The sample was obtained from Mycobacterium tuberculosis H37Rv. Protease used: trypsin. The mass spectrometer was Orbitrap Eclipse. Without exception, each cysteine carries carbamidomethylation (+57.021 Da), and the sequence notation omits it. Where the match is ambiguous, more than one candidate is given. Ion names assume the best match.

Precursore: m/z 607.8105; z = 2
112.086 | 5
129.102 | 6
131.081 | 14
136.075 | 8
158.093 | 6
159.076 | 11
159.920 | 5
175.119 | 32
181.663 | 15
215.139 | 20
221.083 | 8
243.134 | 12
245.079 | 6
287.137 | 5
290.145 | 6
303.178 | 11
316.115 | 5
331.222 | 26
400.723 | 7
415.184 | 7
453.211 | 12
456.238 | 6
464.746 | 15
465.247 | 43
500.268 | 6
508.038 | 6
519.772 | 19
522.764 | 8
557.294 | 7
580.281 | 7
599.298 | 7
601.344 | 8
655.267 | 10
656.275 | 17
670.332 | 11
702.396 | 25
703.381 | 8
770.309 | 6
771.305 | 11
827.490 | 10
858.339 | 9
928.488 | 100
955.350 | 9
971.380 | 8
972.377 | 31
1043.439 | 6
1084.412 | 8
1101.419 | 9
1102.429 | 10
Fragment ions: 112.086 [imm(R-NH3)]; 131.081 [a2]; 158.093 [y1-NH3]; 159.076 [b2]; 175.119 [y1]; 287.137 [b3]; 303.178 [y3]; 456.238 [y9-NH3^2]; 464.746 [y9^2]; 519.772 [y10-H2O^2]; 599.298 [precursor-NH3^2]; 601.344 [y6]; 702.396 [y7]; 928.488 [y9]
Best match: SAQPETGQIAGR - high
Formula: C49H83N17O19
Theoretical neutral mass: 1213.6051 Da
Precursor error: +1.1 ppm
Share of listed intensity explained: 41%
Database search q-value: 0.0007
Taxon: Mycobacterium tuberculosis
Order not fixed by the main ion series: S1-A2, P4-E5, G7-I9, A10-G11